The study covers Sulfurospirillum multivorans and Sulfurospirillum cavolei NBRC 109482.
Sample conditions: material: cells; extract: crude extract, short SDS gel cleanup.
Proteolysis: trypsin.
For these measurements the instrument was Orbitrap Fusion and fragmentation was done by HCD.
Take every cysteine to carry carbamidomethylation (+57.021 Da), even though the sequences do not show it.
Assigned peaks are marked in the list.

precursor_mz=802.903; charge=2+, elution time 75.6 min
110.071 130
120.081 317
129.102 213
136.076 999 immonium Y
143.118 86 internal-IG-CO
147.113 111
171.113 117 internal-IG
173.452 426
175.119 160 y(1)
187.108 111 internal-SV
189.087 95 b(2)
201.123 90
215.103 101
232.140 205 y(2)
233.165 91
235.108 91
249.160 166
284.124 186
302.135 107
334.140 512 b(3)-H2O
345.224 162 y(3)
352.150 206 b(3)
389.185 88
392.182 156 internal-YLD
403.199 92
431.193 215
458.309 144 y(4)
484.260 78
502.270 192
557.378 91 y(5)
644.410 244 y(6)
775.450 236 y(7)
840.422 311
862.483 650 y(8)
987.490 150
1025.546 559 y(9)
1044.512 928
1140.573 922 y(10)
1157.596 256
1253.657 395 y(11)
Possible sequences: {"TSYLDYSMSVIIGR": "confident"}
Modifications: none; Explained intensity: 58%; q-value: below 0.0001; Species: Sulfurospirillum multivorans; Observed mass: 1603.791 Da; Order not fixed by the main ion series: T1-S2
Apparently also in the isolation window: DVSFIGFGTFSTATR/2 at m/z 803.40, with b(2) 215.103, b(3) 302.135, y(8) 840.422, y(9) 987.490, y(10) 1044.512, y(11) 1157.596